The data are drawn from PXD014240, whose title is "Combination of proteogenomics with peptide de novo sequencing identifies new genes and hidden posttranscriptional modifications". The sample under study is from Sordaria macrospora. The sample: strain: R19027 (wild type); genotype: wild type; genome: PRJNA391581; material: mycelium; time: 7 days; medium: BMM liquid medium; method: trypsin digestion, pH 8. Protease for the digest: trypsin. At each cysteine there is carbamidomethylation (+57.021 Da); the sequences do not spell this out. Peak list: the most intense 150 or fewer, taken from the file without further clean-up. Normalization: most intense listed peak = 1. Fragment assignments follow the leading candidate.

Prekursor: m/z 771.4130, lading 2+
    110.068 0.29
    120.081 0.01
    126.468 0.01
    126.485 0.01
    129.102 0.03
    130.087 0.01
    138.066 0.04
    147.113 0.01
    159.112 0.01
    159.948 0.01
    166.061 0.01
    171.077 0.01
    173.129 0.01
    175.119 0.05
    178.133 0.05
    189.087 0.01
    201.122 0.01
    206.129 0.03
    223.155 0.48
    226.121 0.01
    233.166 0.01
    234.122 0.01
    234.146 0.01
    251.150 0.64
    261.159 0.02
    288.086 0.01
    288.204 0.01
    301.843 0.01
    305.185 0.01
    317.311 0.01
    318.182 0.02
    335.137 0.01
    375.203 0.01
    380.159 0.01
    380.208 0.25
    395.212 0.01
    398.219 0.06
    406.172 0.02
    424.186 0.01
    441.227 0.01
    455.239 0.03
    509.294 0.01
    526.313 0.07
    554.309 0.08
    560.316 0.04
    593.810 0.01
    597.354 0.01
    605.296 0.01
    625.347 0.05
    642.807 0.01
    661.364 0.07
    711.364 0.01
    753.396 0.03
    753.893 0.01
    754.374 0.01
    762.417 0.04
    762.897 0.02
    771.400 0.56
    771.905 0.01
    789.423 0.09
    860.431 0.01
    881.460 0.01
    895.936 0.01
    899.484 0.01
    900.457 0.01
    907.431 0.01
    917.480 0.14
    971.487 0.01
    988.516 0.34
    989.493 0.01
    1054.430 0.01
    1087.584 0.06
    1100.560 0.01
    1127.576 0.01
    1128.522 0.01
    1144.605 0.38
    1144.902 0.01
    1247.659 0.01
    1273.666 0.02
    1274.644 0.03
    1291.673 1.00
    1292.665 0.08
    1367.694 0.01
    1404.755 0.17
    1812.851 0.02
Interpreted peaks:
120.081: Imm-F
175.119: y1
223.155: a2
233.166: LF-CO internal
251.150: b2
261.159: LF internal
288.204: y2
318.182: LFG internal
375.203: FGVA internal
380.208: b3-H2O
395.212: y7^2
398.219: b3
455.239: b4
526.313: a5
554.309: b5
560.316: y5
597.354: a6
625.347: b6
661.364: y6
753.396: b7
762.897: precursor-NH3^2
789.423: y7
881.460: b8
900.457: y8-NH3
917.480: y8
971.487: y9-NH3
988.516: y9
1087.584: y10
1127.576: y11-NH3
1144.605: y11
1273.666: y12-H2O
1274.644: y12-NH3
1291.673: y12
1367.694: b13
1404.755: y13
Assignment: HLFGVAQQTGTNIR
Probability: 0.99
Other contenders: nothing close
Modified residues: none
Monoisotopic mass: 1540.8110 Da
Error: +0.3 ppm
Intensity explained: 75%
Backbone bonds with an ion: 11 of 13
Neutral mass: 1540.811 Da
Order taken from the database: G10-N12